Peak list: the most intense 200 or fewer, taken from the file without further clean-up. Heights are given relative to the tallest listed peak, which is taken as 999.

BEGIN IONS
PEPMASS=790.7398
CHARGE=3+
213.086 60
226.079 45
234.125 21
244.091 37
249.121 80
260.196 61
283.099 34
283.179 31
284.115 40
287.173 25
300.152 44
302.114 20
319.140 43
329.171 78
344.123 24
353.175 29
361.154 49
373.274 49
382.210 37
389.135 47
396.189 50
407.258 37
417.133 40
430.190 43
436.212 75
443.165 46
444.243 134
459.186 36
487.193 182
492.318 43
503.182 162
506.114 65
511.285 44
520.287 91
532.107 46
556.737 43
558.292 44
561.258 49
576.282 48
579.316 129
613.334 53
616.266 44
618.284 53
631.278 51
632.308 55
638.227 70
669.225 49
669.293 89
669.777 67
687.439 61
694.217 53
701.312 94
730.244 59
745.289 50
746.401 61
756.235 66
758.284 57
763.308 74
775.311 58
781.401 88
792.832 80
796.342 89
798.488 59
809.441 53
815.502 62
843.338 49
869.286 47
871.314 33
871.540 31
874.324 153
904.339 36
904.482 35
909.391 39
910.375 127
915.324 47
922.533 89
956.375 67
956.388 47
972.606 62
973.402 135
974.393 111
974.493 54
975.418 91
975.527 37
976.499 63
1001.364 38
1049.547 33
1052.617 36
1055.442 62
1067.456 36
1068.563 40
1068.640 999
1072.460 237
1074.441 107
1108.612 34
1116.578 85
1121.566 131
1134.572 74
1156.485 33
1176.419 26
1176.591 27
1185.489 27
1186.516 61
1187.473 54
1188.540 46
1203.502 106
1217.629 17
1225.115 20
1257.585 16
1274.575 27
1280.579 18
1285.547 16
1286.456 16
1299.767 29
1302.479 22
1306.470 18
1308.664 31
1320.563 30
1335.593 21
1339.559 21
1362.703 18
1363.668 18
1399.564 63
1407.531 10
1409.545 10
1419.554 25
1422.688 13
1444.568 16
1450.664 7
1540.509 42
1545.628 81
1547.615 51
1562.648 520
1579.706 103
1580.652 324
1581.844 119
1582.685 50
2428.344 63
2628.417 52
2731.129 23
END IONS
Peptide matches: {"AQGDPM[Oxidation]EEVVMVPGVQNSLLLK": "90%"}
Intensity explained: 25% | From protein: Collagen alpha-1(XIV) chain (Col14a1, B7ZNH7) | Residues: 773-794 | Taxon: Mus musculus | Precursor neutral mass: 2369.198 Da
Peak assignments: 260.196 = y2, 382.210 = int PGVQ, 503.182 = int PM[Oxidation]EE, 687.439 = y6, 701.312 = int PM[Oxidation]EEVV, 745.289 = b7, 815.502 = y7, 874.324 = b8, 909.391 = b9-CH4SO, 956.375 = b9-NH3, 973.402 = b9, 1055.442 = b10-NH3, 1068.640 = y10, 1072.460 = b10, 1185.489 = b11-H2O, 1203.502 = b11, 1285.547 = b12-NH3

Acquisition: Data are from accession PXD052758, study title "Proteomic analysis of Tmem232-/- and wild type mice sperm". The analysed material came from Mus musculus. The proteins were cleaved with trypsin. Instrument | timsTOF Pro. Peaks come from MaxQuant's processed lists, in which most multiply charged fragments are given as 1+.